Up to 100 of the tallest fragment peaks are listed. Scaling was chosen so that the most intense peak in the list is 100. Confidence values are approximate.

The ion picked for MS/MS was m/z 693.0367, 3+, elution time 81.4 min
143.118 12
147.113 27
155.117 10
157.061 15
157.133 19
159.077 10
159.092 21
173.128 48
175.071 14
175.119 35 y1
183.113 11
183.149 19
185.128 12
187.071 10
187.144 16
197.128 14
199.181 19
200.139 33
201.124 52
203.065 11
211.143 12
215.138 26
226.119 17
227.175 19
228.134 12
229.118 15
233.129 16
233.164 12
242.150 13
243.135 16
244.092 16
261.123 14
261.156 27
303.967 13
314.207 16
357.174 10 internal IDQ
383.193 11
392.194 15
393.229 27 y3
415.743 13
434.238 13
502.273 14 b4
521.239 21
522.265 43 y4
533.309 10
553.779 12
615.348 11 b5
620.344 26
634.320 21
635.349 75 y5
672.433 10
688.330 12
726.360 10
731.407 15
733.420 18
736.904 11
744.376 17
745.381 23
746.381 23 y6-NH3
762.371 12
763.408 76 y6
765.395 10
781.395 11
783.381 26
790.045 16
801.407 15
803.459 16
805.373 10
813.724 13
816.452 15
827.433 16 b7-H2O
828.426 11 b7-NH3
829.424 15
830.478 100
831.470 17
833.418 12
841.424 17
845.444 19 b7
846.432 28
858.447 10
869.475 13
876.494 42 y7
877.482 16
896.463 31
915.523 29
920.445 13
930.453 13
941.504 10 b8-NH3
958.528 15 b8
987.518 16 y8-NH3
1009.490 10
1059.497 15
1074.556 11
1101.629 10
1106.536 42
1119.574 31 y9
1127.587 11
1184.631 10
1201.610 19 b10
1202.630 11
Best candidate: MEKLLETIDQLQLEFAR
Estimated probability: 99%
Molecular formula: C92H153N23O29S; Calculated mass: 2076.0925 Da; Mass error: -2.0 ppm; Share of listed intensity explained: 25%; Bonds covered: 10 of 16; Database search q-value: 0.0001; Protein match: Alpha-actinin-3 (Actn3, O88990); Location: 513-529; Observed mass: 2076.088 Da; Order not fixed by the main ion series: M1-L4, E6-T7, D9-Q10, F15-A16

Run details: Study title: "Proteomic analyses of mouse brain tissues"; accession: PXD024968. Source species: Mus musculus. The study examines brain proteome changes in a creatine transporter (Slc6a8) knockout mouse model of creatine transporter deficiency and the effect of intranasal dodecyl creatine ester treatment. Label-free proteomics was done on cortex, hippocampus, cerebellum, brain stem and muscle from wild-type, vehicle-treated knockout and treated knockout mice (8 per group). This run set holds vehicle-treated knockout and wild-type mice. Digestion of the proteins employed trypsin. Tandem mass spectra were obtained on Q Exactive HF by means of HCD fragmentation.